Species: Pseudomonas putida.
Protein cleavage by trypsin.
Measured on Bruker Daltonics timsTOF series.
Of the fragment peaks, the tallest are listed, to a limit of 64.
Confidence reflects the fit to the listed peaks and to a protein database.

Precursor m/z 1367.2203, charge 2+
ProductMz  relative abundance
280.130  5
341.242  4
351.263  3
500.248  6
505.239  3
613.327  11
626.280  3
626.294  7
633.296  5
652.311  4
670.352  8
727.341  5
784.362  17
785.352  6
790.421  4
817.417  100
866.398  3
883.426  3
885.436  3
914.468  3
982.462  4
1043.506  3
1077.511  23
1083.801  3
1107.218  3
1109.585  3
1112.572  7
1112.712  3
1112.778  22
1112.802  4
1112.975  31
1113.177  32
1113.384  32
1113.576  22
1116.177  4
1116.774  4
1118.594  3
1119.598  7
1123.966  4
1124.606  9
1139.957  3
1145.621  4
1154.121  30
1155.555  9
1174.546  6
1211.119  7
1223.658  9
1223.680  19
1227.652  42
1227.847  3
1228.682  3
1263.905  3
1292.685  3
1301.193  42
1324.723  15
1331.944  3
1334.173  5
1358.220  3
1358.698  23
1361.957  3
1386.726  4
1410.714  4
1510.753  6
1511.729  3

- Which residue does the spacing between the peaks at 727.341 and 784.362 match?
  A gap of 57.021 fits glycine (G), residue mass 57.021.

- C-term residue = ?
  N, that is, asparagine.

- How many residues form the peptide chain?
  The peptide has 25 residues.

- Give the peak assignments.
  280.130: y2
500.248: b4
613.327: b5
626.294: y5
670.352: b6
727.341: y6
784.362: y7
817.417: b7
866.398: y8-NH3
883.426: y8
914.468: b8
1109.585: b21-H2O++
1118.594: b21++
1124.606: b10
1145.621: b22-NH3++
1154.121: b22++
1223.680: b11
1227.652: b23++
1292.685: b24-NH3++
1301.193: b24++
1324.723: b12
1358.220: precursor-H2O++
1358.698: precursor-NH3++
1510.753: y14

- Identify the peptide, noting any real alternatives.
  VREDLGFPPLVTPTSQIVGTQAFFN
Confidence in the match: confident
Lower-ranked matches: none

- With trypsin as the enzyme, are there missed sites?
  1 left uncut: after R2.